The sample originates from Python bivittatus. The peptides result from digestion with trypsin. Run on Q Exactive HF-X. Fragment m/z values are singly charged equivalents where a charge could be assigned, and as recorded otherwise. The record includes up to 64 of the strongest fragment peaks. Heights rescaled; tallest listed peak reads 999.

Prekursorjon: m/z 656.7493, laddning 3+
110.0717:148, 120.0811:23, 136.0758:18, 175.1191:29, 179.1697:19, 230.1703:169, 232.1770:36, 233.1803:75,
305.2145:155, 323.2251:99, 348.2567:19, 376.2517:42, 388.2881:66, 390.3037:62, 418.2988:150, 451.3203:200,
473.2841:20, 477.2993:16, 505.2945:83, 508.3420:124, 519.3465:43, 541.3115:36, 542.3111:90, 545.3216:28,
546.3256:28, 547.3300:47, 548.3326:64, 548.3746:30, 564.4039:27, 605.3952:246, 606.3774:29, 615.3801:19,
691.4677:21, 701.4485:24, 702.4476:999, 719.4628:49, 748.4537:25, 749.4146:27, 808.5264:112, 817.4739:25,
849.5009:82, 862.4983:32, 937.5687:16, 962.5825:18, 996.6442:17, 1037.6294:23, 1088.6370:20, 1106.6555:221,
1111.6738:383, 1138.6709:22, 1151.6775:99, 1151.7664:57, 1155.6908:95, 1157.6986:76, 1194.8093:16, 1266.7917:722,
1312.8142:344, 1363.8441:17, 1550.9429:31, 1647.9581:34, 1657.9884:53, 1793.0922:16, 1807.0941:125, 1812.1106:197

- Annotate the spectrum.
  y1 +K[TMTpro]	451.3203
y2 +G	508.3420
y3 +P	605.3952
y4 +P	702.4476
y5 +D	817.4739
y9	1550.9429
b1 +[TMTpro]-I	418.2988
b2 +T	519.3465
b3 +S	606.3774
b4 +L	719.4628
b5 +K[TMTpro]	1151.7664
b6 +D	1266.7917
b7 +P	1363.8441
b4-18	701.4485
a1	390.3037
a4	691.4677
int(K[TMTpro]D)	548.3326
int(SLK[TMTpro]D)	748.4537
intact tag	305.2145

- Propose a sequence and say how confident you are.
  #1 [TMTpro]-ITSLK[TMTpro]DPPGK[TMTpro], 99%

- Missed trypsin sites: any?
  Cleavage did not occur after K5; the total is 1.

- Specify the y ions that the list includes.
  y1, y2, y3, y4, y5 and y9.